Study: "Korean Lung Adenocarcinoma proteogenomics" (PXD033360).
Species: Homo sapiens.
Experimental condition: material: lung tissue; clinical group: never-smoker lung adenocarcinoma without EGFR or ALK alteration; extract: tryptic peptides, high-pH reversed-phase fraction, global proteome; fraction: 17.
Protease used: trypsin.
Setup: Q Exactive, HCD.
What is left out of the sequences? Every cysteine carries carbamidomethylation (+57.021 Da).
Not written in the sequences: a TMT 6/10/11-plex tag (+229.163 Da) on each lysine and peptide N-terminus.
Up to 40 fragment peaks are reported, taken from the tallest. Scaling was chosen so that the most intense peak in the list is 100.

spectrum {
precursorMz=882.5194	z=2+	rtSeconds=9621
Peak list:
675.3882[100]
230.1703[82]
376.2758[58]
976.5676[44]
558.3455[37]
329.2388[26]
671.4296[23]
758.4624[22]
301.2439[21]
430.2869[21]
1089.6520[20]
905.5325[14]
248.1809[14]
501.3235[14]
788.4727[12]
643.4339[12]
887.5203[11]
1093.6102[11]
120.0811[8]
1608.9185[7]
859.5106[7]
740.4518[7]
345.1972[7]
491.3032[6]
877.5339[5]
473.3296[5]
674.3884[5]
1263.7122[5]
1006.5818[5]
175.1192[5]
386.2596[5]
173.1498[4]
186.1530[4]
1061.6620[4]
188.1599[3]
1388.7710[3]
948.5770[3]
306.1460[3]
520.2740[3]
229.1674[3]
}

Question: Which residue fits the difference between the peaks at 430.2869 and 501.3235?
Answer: That is a gap of 71.0366, so it matches alanine (A) (residue mass 71.0371).

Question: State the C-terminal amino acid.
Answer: K = lysine.

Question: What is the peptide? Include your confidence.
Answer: VTAGISFAIPSDK
Confidence in the match: 0.99
Next best: nothing close

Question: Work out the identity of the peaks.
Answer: immonium F 120.0811; whole tag 230.1703; a1 301.2439; internal SFA 306.1460; b1 329.2388; y1 376.2758; b2 430.2869; a3 473.3296; y2 491.3032; b3 501.3235; b4 558.3455; a5 643.4339; b5 671.4296; y4 675.3882; b6-H2O 740.4518; b6 758.4624; y5 788.4727; y6 859.5106; a7 877.5339; b7-H2O 887.5203; b7 905.5325; a8 948.5770; b8 976.5676; y7 1006.5818; a9 1061.6620; b9 1089.6520; y8 1093.6102; y10 1263.7122; b12 1388.7710

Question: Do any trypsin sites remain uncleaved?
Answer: No missed cleavages.

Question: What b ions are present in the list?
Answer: b1, b2, b3, b4, b5, b6, b7, b8, b9 and b12.

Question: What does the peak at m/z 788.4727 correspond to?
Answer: At m/z 788.4727: y5, corresponding to the last 5 residues (IPSDK), charge 1+.